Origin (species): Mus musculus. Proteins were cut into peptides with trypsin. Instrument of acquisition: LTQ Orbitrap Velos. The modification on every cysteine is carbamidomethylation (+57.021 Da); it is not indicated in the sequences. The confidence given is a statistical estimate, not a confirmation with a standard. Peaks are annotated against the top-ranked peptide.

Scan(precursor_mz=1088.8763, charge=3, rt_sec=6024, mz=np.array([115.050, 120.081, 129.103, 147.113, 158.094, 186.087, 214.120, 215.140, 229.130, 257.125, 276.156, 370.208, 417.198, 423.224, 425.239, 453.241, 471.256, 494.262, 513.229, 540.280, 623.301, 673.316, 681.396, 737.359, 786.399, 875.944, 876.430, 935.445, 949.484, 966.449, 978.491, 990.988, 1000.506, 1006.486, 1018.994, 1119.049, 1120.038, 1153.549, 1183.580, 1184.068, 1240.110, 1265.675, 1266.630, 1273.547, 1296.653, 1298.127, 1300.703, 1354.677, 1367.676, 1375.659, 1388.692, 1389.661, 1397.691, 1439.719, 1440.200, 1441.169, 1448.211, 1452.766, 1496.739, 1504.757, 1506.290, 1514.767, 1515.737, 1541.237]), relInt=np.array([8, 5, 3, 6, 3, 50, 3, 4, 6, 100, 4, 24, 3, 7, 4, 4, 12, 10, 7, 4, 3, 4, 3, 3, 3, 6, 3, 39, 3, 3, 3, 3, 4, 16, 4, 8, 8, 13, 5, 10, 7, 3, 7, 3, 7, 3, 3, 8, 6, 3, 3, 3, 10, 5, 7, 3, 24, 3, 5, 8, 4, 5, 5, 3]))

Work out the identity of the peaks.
[(147.113, "y1 +K"), (276.156, "y2 +E"), (423.224, "y3 +F"), (494.262, "y4 +A"), (623.301, "y5 +E"), (935.445, "y8 +PTN"), (1006.486, "y9 +A"), (1153.549, "y10 +F"), (1266.630, "y11 +L"), (1367.676, "y12 +T"), (1514.767, "y13 +F"), (1018.994, "y18++"), (1119.049, "y20++ +SL"), (1183.580, "y21++ +E"), (1240.110, "y22++ +L"), (1296.653, "y23++ +L"), (1397.691, "y25++ +SD"), (1448.211, "y26++ +T"), (1504.757, "y27++ +I"), (115.050, "b1 +(carb)-A"), (186.087, "b2 +A"), (257.125, "b3 +A"), (370.208, "b4 +I"), (471.256, "b5 +T"), (673.316, "b7 +SD"), (786.399, "b8 +L"), (875.944, "b17++"), (949.484, "b18++ +F"), (129.103, "y1-H2O"), (1496.739, "y13-H2O"), (1388.692, "y25-H2O++"), (453.241, "b5-H2O"), (540.280, "b6-H2O"), (990.988, "b19-H2O++"), (158.094, "a2"), (229.130, "a3"), (215.140, "int(IT)"), (417.198, "int(ITSD)"), (513.229, "int(PTNEA)"), (120.081, "immonium F")]

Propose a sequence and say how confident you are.
(carb)-AAAITSDLLESLGRDGHFTLFAPTNEAFEK 90%

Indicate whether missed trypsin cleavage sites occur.
n = 1; after R14.

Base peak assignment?
m/z 257.125 represents b3, namely the first 3 residues (AAA), charge 1+.

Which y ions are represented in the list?
y1, y2, y3, y4, y5, y8, y9, y10, y11, y12, y13, y18, y20, y21, y22, y23, y25, y26 and y27.